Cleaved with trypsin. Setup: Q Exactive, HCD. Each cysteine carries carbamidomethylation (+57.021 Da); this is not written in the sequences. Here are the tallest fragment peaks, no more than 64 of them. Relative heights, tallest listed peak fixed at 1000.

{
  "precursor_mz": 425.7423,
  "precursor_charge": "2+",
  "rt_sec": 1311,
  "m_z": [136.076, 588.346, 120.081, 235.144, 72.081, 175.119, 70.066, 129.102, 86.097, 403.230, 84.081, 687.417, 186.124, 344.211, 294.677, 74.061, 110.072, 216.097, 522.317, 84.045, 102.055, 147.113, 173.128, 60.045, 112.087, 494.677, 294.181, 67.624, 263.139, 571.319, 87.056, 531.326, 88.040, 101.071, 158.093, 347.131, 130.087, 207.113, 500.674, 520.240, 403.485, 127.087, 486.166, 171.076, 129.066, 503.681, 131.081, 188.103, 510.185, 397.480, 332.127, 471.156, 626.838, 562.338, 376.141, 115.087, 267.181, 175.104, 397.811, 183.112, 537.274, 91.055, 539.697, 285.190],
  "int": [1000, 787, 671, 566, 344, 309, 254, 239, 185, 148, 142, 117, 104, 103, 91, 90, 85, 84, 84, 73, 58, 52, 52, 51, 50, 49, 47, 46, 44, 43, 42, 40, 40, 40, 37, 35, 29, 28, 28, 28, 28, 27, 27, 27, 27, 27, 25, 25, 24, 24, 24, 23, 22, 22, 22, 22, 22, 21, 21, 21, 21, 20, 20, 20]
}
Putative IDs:
* YVGKVER [very high, 98%]
Share of listed intensity explained: 59%
Backbone bonds with an ion: 5 of 6
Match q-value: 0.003
Order not shown by the fragments: V5-E6
Peaks accounted for:
ion	m/z
immonium Y	136.076
y5	588.346
a2	235.144
immonium V	72.081
y1	175.119
y3	403.230
immonium K-NH3	84.081
y6	687.417
internal GK	186.124
y6++	344.211
y5++	294.677
immonium E-H2O	84.045
immonium E	102.055
immonium R-NH3	112.087
b2	263.139
y5-NH3	571.319
y4	531.326
y1-NH3	158.093
internal VGK	285.190